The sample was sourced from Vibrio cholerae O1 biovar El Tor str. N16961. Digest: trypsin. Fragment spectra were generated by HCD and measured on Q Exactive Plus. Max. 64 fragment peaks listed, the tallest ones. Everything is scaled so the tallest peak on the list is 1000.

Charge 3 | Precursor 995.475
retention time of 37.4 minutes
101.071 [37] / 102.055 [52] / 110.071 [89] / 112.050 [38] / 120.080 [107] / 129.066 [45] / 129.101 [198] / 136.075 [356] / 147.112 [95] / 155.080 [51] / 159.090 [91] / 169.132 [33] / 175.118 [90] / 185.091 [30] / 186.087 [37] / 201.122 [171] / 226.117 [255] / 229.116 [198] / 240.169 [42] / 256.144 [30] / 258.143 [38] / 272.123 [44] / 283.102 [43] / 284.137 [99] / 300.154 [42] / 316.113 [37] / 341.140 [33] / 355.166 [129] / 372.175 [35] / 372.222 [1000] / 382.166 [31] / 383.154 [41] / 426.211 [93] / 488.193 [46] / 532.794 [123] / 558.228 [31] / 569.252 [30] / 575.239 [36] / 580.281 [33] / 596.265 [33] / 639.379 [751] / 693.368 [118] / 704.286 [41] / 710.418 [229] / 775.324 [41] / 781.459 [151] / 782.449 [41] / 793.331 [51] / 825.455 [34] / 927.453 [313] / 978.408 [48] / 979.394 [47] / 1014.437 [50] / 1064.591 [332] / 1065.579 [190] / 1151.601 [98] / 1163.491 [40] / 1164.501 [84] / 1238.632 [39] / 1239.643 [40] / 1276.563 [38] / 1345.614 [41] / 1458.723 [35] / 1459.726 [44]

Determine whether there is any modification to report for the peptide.
No, nothing to report.

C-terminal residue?
It is lysine (K).

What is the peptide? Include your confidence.
* GAEETSFANAGQISYGYSSPWAAPGIPQK (prob. 99%)

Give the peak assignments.
y3 at 372.22 | y6 at 639.38 | imm. Y at 136.08 | y10 at 1064.59 | int(PQ) at 226.12 | y7 at 710.42 | y1-18 at 129.10 | int(IS) at 201.12 | y8 at 781.46 | y10^2+ at 532.79 | imm. F at 120.08 | int(PW) at 284.14 | y11 at 1151.60 | y1 at 147.11 | int(PWAA) at 426.21 | imm. W at 159.09 | imm. E at 102.06 | int(PG) at 155.08 | b8 at 793.33 | b10 at 978.41 | b5 at 488.19 | b2 at 129.07 | y14 iso1 at 1459.73 | int(SSP) at 272.12 | b7-18 at 704.29 | b14-18 at 1345.61 | b8-18 at 775.32 | y12 iso1 at 1239.64 | b12 at 1163.49 | y12 at 1238.63 | y2-17 at 258.14 | b13 at 1276.56 | int(AN) at 186.09 | a2 at 101.07 | b6 at 575.24 | y14 at 1458.72 | int(PWAAPG) at 580.28 | int(SP) at 185.09 | int(PW-28) at 256.14

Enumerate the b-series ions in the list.
b2, b5, b6, b8, b10, b12 and b13.

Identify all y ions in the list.
y1, y3, y6, y7, y8, y10, y11, y12 and y14.

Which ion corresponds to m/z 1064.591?
m/z 1064.591 represents y10, namely the last 10 residues (PWAAPGIPQK), charge 1+.